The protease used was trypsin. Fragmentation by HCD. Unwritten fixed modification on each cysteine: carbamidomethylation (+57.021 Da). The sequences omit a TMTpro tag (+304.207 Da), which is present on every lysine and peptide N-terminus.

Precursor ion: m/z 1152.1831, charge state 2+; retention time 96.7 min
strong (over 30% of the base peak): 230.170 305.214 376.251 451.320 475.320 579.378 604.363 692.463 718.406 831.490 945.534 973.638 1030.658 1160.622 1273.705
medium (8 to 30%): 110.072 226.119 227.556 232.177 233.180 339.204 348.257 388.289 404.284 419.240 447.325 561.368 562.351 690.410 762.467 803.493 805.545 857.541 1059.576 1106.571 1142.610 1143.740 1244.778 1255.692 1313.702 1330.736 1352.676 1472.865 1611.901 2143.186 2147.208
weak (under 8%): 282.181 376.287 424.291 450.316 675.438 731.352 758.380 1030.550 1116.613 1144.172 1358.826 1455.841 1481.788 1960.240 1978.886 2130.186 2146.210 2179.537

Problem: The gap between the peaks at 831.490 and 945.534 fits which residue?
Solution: That is a gap of 114.044, so it matches asparagine (N) (residue mass 114.043).

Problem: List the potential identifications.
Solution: {"AVENINNTLGPALLQK": "confident"}

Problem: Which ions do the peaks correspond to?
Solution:
y7	1030.658
y1	451.320
b1	376.251
b4	718.406
y2	579.378
b5	831.490
y6	973.638
b2	475.320
y3	692.463
tag ion	305.214
b3	604.363
b6	945.534
b8	1160.622
b9	1273.705
b10	1330.736
a1	348.257
b7	1059.576
y4	805.545
y2-NH3	562.351
y8	1143.740
y11	1472.865
y9	1244.778
b9-H2O	1255.692
a2	447.325
b8-H2O	1142.610
a5	803.493
b10-NH3	1313.702
a4	690.410
internal LGPA	339.204
b13	1611.901
y2-H2O	561.368
internal GPA	226.119
y3-NH3	675.438
internal PAL	282.181
y10	1358.826
b12-NH3	1481.788
y11-NH3	1455.841